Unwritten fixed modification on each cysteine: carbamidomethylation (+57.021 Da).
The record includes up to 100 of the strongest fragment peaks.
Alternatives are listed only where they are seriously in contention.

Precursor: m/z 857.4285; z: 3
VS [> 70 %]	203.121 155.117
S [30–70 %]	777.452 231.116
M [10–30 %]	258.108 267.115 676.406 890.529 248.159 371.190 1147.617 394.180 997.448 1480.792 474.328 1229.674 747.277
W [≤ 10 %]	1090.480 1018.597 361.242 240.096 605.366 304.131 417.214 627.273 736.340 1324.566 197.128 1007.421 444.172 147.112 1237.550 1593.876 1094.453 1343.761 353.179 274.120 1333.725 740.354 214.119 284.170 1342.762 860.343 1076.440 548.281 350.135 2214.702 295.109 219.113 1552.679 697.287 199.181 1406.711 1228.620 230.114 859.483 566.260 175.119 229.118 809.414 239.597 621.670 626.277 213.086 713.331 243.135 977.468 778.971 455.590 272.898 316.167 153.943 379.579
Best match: VMYMGEEHLFSVEQITAMLLTK
Assignment confidence: 99%
Other possibilities: n/a
Formula: C115H184N26O34S3; Monoisotopic mass: 2569.2630 Da; Explained intensity: 63%; Source protein: Heat shock protein 105 kDa (HSPH1, Q92598)
Fragment annotation:
147.112 → y1
248.159 → y2
361.242 → y3
474.328 → y4
605.366 → y5
676.406 → y6
777.452 → y7
890.529 → y8
1018.597 → y9
1147.617 → y10
1333.725 → y12
1480.792 → y13
1593.876 → y14
231.116 → b2
394.180 → b3
1090.480 → b9
1237.550 → b10
1324.566 → b11
1552.679 → b13
1229.674 → y11-NH3
203.121 → a2
229.118 → int. VE
230.114 → int. EQ-CO
240.096 → int. EQ-H2O
258.108 → int. EQ
267.115 → int. MY-CO
295.109 → int. MY
304.131 → int. TAM
316.167 → int. AML
353.179 → int. EQI-H2O
371.190 → int. EQI
417.214 → int. ITAM

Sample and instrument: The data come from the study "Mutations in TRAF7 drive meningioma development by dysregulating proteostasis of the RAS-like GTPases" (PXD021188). Material from Homo sapiens was analysed. Experimental condition: material: primary meningeal cells; extract: tryptic digest, total proteome. Protease for the digest: trypsin. Run on Q Exactive HF.